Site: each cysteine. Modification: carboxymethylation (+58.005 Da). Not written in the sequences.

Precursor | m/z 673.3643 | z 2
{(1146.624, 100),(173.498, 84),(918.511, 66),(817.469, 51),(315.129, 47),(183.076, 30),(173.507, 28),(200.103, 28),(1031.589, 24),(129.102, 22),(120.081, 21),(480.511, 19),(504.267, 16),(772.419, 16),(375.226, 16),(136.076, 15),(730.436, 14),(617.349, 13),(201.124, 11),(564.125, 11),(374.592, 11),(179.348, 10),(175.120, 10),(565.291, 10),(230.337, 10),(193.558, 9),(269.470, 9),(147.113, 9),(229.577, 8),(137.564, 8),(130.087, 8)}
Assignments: {"147.11": "y1", "375.23": "y3", "504.27": "y4", "617.35": "y5", "730.44": "y6", "817.47": "y7", "918.51": "y8", "1031.59": "y9", "1146.62": "y10", "200.10": "b2", "315.13": "b3", "129.10": "y1-18", "130.09": "y1-17", "183.08": "b2-17", "201.12": "internal SL"}
ID: AQDLTSLLEDLK (confidence 99%)
Formula: C58H100N14O22
Calculated mass: 1344.7137 Da
Error: +0.3 ppm
Matched intensity: 62%
Observed mass: 1344.714 Da
Order not shown by the fragments: A1-Q2, D10-L11

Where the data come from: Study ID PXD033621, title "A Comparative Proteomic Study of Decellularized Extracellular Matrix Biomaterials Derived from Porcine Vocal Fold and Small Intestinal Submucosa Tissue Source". Source species: Sus scrofa. Vocal fold dECM made by NaCl lysis, nuclease and isopropanol washes, then cryomilling. Lysates run as a single stacking gel band, reduced with DTT, alkylated with iodoacetic acid, trypsin digested. Nano-LC C18 3 h gradient, Orbitrap Fusion, HCD top speed. Experimental condition: material: vocal fold; treatment: decellularized. Proteins were digested with trypsin. Mass spectrometer used: Orbitrap Fusion.